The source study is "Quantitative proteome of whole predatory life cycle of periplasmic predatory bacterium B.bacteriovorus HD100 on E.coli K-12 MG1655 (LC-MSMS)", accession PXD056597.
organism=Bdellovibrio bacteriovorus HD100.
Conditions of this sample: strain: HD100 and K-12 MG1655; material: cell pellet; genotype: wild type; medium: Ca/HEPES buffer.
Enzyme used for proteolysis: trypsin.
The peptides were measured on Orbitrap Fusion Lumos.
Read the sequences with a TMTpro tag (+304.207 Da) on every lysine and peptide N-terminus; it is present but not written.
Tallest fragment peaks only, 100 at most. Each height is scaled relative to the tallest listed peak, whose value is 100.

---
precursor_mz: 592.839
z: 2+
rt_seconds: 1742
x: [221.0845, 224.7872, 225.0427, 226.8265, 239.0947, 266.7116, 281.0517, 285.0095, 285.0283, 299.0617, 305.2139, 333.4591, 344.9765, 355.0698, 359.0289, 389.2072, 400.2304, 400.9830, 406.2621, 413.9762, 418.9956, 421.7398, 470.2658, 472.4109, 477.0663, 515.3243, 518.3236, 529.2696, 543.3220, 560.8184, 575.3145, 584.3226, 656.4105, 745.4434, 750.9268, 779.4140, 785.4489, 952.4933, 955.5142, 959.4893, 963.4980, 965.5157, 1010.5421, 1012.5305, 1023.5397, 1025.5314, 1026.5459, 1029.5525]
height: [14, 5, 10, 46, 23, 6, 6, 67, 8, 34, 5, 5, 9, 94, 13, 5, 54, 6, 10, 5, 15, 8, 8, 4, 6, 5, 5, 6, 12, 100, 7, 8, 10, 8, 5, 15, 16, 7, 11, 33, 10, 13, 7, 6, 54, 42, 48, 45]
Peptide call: THIEGPAR [0.99]
Molecular formula: C45[13C]7H86N14[15N]2O15
Matched intensity: 17%
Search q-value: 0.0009
Species: Bdellovibrio bacteriovorus
Observed mass: 1183.663 Da
Order not fixed by the main ion series: A7-R8
Peaks accounted for:
m/z 305.2139: whole tag
m/z 400.2304: y4
m/z 406.2621: b1
m/z 421.7398: b5 2+
m/z 470.2658: b6 2+
m/z 515.3243: a2
m/z 529.2696: y5
m/z 543.3220: b2
m/z 584.3226: parent-NH3 2+
m/z 656.4105: b3
m/z 779.4140: y7
m/z 785.4489: b4